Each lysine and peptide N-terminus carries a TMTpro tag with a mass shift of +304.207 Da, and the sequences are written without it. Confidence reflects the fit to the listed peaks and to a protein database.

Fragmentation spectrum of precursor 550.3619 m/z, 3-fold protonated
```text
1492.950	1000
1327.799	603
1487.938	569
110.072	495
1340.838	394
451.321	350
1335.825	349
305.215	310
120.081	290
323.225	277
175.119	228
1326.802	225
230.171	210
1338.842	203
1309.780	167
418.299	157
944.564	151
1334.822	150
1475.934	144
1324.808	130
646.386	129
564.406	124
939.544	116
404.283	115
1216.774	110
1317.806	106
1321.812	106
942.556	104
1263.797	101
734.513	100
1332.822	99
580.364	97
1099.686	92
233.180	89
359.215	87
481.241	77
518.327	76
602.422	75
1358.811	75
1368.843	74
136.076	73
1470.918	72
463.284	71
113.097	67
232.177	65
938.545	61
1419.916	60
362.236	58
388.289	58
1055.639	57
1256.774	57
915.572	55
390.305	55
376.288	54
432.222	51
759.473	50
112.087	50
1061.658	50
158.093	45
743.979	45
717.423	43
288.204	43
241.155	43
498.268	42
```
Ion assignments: 451.321 [y1], 305.215 [cleaved tag], 646.386 [b3], 564.406 [y2], 404.283 [b1], 734.513 [y4], 518.327 [b2], 915.572 [b5], 376.288 [a1], 759.473 [b4], 112.087 [Imm-R-NH3]
Proposed peptide: VNQLRGILK
Conf.: 90%
PTMs: only the fixed ones
Precursor mass error: -0.4 ppm
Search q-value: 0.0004
Protein: Plakophilin-2 (PKP2, Q99959)
Location: 391-399
Taxon: Homo sapiens
Observed mass: 1648.064 Da
Residues the ladder does not order: G6-I7

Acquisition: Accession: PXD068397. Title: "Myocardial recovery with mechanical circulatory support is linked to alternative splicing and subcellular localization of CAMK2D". Organism(s): Homo sapiens. Heart tissue reduced/alkylated (TCEP, chloroacetamide), SP3 Lys-C/trypsin digestion, TiO2 then Fe-NTA phosphopeptide enrichment, TMTpro labelling, high-pH reversed-phase fractionation into 12 fractions, nanoLC C18 on Q Exactive HF-X, DDA top15 HCD. For digestion, trypsin was used. Recorded on Q Exactive HF-X. Where isotope peaks gave a fragment's charge, it was converted to its singly charged m/z.